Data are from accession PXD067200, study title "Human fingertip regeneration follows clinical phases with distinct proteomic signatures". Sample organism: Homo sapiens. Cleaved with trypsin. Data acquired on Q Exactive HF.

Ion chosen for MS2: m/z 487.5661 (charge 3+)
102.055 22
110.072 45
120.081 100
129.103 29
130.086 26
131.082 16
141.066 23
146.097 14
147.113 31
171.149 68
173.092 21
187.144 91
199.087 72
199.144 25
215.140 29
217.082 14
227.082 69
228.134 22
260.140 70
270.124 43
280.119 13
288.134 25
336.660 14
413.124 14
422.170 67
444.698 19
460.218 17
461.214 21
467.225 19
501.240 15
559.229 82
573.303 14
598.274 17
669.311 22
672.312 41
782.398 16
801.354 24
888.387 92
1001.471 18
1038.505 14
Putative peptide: GT(-h2o)FATLSELHC(cam)DK 80%; else GTFAT(-h2o)LSELHC(cam)DK 5%; else other 15%
The peaks do not settle the modification site.
Source protein: Hemoglobin subunit beta (HBB, P68871)
Protein's organism: Homo sapiens
Neutral mass: 1459.676 Da
Annotated peaks for the leading candidate:
102.055	imm(E)
110.072	imm(H)
120.081	imm(F)
129.103	y1-H2O
130.086	y1-NH3
141.066	b2
147.113	y1
173.092	internal AT
187.144	internal TL-CO
215.140	internal TL
217.082	internal SE
260.140	a3
270.124	b3-H2O
280.119	y4 2+
288.134	b3
336.660	y5 2+
413.124	internal HC(cam)D
422.170	y3
444.698	y7 2+
460.218	b5
467.225	internal SELH
501.240	y8 2+
559.229	y4
573.303	b6
672.312	y5
801.354	y6
888.387	y7
1001.471	y8